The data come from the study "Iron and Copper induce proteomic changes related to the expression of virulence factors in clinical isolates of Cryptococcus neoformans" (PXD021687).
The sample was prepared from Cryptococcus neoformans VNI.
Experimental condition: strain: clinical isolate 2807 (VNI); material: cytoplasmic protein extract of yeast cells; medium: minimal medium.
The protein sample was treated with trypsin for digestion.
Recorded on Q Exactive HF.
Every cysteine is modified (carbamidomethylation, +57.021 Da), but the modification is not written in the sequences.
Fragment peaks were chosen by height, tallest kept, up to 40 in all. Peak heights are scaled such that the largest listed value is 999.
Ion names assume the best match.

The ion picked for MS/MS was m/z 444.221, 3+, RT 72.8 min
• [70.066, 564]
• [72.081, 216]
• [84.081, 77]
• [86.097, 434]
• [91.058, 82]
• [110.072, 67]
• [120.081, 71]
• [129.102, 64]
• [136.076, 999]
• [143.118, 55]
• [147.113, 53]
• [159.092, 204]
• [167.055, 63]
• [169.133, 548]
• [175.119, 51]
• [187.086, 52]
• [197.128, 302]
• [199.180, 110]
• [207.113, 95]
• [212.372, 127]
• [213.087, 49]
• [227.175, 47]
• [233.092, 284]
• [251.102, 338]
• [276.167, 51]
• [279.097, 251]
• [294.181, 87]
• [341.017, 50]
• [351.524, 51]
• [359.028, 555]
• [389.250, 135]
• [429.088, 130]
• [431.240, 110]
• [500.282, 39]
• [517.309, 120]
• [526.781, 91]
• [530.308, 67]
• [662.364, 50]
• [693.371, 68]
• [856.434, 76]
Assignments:
| m/z | ion |
|---|---|
| 147.11 | y1 |
| 294.18 | y2 |
| 431.24 | y3 |
| 530.31 | y4 |
| 693.37 | y5 |
| 856.43 | y6 |
| 526.78 | y8²⁺ |
| 351.52 | y8³⁺ |
| 279.10 | b2 |
| 129.10 | y1-H2O |
| 251.10 | a2 |
| 169.13 | internal PV-CO |
| 197.13 | internal PV |
| 213.09 | internal DP |
| 70.07 | imm(P) |
| 72.08 | imm(V) |
| 84.08 | imm(K-NH3) |
| 110.07 | imm(H) |
| 120.08 | imm(F) |
| 136.08 | imm(Y) |
Possible peptides:
1. YDPVYYVHFK (almost certain)
Modifications: none
Elemental formula: C67H87N13O16
Share of listed intensity explained: 60%
Species: Cryptococcus neoformans
Observed mass: 1329.641 Da
Residues whose order the peaks leave open: Y1-D2, P3-V4